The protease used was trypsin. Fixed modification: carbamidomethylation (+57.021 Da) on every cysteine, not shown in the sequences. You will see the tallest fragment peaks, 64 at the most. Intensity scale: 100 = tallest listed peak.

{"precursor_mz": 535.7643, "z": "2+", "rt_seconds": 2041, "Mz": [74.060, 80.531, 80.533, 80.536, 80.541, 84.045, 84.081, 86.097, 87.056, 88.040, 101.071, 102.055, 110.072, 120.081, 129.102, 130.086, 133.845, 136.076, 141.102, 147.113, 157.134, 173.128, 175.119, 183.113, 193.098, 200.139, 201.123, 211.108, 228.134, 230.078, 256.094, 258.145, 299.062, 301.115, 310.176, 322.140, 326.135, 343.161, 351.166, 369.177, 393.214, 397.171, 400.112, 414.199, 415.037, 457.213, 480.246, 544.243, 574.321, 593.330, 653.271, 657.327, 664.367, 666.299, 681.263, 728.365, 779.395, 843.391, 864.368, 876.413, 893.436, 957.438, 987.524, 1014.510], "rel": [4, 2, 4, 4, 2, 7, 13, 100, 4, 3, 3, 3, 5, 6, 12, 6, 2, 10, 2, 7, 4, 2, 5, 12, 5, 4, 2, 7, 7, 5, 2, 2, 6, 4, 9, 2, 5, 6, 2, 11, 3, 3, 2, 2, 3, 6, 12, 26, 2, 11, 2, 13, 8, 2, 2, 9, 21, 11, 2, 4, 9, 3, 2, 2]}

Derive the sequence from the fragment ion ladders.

The neutral mass of the precursor (m/z 535.7643, 2+) is 1069.514 Da.

y series from the C-terminal end, starting value H2O + H+ (19.018):
y1 147.113: +128.095 = K
y2 310.176: +163.063 = Y
y3 457.213: +147.037 = M(+15.99)
y4 544.243: +87.030 = S
y5 657.327: +113.084 = L/I
y6 728.365: +71.038 = A
y7 843.391: +115.026 = D
y8 957.438: +114.047 = N
Mass difference, last y ion to MH+: 113.08 = L/I

b-ion series, N-terminus onward, starting at 1.007 (a proton):
b2 228.134: +227.127 = a gap, perhaps A + R, or L/I + N, or Q + V
b3 343.161: +115.027 = D
b4 414.199: +71.038 = A

LNDALSM[+15.9949]YK is the matched peptide, and its calculated mass is 1069.511 Da. Caveat: nothing in these steps tells L from I.

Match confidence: near certain, 99%
Ion assignments:
84.081 → Imm-K-NH3
86.097 → Imm-L/I
87.056 → Imm-N
88.040 → Imm-D
129.102 → y1-H2O
130.086 → y1-NH3
136.076 → Imm-Y
147.113 → y1
173.128 → internal LS-CO
183.113 → internal LS-H2O
200.139 → a2
201.123 → internal LS
211.108 → b2-NH3
228.134 → b2
230.078 → internal ND
301.115 → internal NDA
310.176 → y2
326.135 → b3-NH3
343.161 → b3
393.214 → y3-CH4SO
397.171 → b4-NH3
414.199 → b4
457.213 → y3
480.246 → y4-CH4SO
544.243 → y4
593.330 → y5-CH4SO
657.327 → y5
664.367 → y6-CH4SO
728.365 → y6
779.395 → y7-CH4SO
843.391 → y7
893.436 → y8-CH4SO
957.438 → y8